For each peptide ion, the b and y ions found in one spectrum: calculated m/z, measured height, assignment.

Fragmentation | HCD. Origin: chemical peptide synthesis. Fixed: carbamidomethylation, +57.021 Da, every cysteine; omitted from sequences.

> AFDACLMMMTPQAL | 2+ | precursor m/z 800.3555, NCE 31
132.10	13	y1
203.14	19	y2
219.11	7	b2
331.20	4	y3
334.14	27	b3
405.18	14	b4
428.25	100	y4
529.30	20	y5
565.21	9	b5
678.29	14	b6
809.33	15	b7
940.37	6	b8
1172.46	5	b10

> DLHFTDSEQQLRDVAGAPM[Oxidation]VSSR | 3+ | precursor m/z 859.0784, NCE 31
175.12	6	y1
366.18	100	b3
448.25	3	y4
513.25	16	b4
614.29	10	b5
692.34	4	y6
729.32	4	b6
793.37	5	b13 2+
820.40	4	y8
923.96	12	y17 2+
942.45	5	b17 2+
981.47	8	y18 2+
1031.99	27	y19 2+
1105.53	28	y20 2+
1105.53	28	y11

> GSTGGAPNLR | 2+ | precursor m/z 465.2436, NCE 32
145.06	6	b2
175.12	9	y1
285.67	4	y5 2+
288.20	3	y2
342.69	1	y7 2+
393.22	2	y8 2+
402.25	3	y3
499.30	100	y4
570.34	27	y5
627.36	51	y6
684.38	87	y7
785.43	13	y8

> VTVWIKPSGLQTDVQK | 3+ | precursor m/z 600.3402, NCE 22
138.09	1	y2 2+
147.11	4	y1
201.12	48	b2
275.17	1	y2
300.19	3	b3
359.69	4	y6 2+
374.24	3	y3
416.23	1	y7 2+
456.27	1	b8 2+
486.27	7	b4
489.27	2	y4
536.79	6	y10 2+
541.32	2	b10 2+
590.31	11	y5
599.36	5	b5
605.35	3	b11 2+
657.37	40	y12 2+
713.39	1	b13 2+
718.37	10	y6
750.41	100	y13 2+
799.95	83	y14 2+
850.47	20	y15 2+
968.56	1	b9
1072.56	6	y10
1081.64	2	b10

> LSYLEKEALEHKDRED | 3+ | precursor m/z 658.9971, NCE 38
134.04	48	y1
201.12	69	b2
364.19	46	b3
400.19	73	y6 2+
419.19	84	y3
534.22	52	y4
556.77	28	y9 2+
621.29	60	y10 2+
662.31	88	y5
685.34	77	y11 2+
749.86	66	y12 2+
799.37	98	y6
806.40	100	y13 2+
887.93	31	y14 2+
928.41	60	y7
931.45	38	y15 2+
1041.50	64	y8
1112.53	62	y9
1241.58	41	y10
1369.67	19	y11

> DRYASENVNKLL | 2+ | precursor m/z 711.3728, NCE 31
245.19	8	y2
373.28	8	y3
468.21	7	b8 2+
506.24	11	b4
593.27	9	b5
645.83	100	b11 2+
722.31	14	b6
836.35	56	b7
935.42	63	b8
1049.46	70	b9
1177.56	19	b10

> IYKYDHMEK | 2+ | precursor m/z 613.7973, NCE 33
147.11	23	y1
276.16	13	y2
277.15	18	b2
405.25	2	b3
407.20	23	y3
410.70	4	b6 2+
411.68	2	y6 2+
475.72	57	y7 2+
476.22	27	b7 2+
540.74	4	b8 2+
544.25	59	y4
557.26	61	y8 2+
568.31	7	b4
659.28	25	y5
683.34	5	b5
820.40	8	b6
822.35	100	y6
950.44	93	y7
951.44	45	b7
1080.48	6	b8
1113.50	33	y8

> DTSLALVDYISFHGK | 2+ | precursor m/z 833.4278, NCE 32
147.11	3	y1
204.13	15	y2
217.08	15	b2
304.11	24	b3
341.19	63	y3
417.20	23	b4
488.24	54	b5
533.27	3	y9 2+
575.29	54	y5
589.81	3	y10 2+
601.32	18	b6
625.33	4	y11 2+
681.87	2	y12 2+
688.38	25	y6
700.39	5	b7
815.41	2	b8
851.44	39	y7
966.47	87	y8
978.48	2	b9
1065.54	100	y9
1178.59	91	b11
1178.62	91	y10
1249.66	72	y11
1362.74	7	y12
1449.77	5	y13

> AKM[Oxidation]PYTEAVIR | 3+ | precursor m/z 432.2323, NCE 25
174.09	1	b3 2+
175.12	17	y1
194.14	5	y3 2+
200.14	11	b2
222.62	1	b4 2+
229.66	4	y4 2+
288.20	37	y2
294.18	1	y5 2+
304.15	2	b5 2+
344.70	4	y6 2+
347.17	7	b3
354.67	11	b6 2+
387.27	48	y3
419.19	4	b7 2+
426.23	28	y7 2+
444.23	5	b4
454.71	2	b8 2+
458.31	100	y4
474.76	4	y8 2+
504.25	1	b9 2+
548.28	4	y9 2+
587.35	59	y5
607.29	14	b5
612.33	3	y10 2+
688.40	30	y6
708.34	7	b6
837.38	5	b7
851.46	1	y7
908.42	3	b8
948.51	1	y8